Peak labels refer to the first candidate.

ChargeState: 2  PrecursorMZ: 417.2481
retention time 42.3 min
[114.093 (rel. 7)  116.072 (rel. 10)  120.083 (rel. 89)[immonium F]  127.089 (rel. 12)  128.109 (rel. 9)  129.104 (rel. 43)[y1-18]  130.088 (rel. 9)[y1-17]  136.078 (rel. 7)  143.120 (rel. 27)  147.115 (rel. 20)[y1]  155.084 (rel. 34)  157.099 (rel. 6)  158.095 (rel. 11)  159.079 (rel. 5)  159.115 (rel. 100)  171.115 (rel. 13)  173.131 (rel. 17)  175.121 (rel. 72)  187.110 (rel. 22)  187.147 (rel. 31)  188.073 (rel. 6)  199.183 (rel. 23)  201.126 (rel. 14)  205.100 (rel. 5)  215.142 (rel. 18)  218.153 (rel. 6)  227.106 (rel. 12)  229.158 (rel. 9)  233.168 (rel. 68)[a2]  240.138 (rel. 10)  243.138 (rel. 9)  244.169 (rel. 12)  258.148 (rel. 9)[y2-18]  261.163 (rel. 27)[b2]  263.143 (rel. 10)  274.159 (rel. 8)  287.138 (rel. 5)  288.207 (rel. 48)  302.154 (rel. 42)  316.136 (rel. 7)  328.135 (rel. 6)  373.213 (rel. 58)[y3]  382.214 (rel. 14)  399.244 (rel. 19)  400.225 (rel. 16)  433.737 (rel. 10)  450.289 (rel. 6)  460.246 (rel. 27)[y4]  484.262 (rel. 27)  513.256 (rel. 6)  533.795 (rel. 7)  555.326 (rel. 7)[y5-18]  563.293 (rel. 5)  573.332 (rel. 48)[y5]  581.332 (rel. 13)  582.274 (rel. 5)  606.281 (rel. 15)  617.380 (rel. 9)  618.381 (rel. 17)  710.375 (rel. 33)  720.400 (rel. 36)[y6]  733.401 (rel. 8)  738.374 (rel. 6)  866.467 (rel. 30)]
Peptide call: LFLSPEK [99%]
Mods: none; Elemental formula: C40H64N8O11; Monoisotopic mass: 832.4695 Da; Explained intensity: 33%; Bond coverage: 5 of 6; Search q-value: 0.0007; Protein: Queuine tRNA-ribosyltransferase (tgt, A0A1D2LQ71); Stretches of unproven order: P5-E6

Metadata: Conditions of this sample: material: bacterial cells; medium: meat simulation medium; time: exponential growth phase. The digestion used trypsin. How were the spectra acquired? On Q Exactive HF-X, using HCD.